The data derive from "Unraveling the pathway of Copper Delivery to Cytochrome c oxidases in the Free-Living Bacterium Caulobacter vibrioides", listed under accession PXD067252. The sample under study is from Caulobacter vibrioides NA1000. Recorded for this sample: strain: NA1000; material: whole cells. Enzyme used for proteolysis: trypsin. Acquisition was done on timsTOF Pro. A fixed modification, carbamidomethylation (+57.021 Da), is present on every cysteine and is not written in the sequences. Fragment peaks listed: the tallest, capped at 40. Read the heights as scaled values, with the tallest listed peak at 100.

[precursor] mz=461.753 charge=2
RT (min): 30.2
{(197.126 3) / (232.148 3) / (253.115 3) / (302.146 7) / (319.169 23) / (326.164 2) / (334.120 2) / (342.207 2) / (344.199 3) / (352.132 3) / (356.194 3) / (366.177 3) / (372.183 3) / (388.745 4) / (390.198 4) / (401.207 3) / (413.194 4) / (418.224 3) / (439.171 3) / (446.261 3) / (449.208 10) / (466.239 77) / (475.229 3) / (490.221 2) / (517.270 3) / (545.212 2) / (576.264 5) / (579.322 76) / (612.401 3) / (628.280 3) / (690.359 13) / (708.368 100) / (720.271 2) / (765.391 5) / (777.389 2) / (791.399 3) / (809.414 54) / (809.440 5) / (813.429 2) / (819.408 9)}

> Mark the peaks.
[(319.169, "y3+"), (466.239, "y4+"), (579.322, "y5+"), (708.368, "y6+"), (809.414, "y7+"), (302.146, "y3-NH3+"), (449.208, "y4-NH3+"), (690.359, "y6-H2O+"), (791.399, "y7-H2O+"), (197.126, "b2-H2O+"), (390.198, "int(EIF)")]

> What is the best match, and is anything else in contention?
LTEIFSGR
Probability correct: 99%
Could also be: nothing close

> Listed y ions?
y3, y4, y5, y6 and y7.

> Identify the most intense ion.
m/z 708.368 is identified as y6+, representing the last 6 residues (EIFSGR), charge 1+.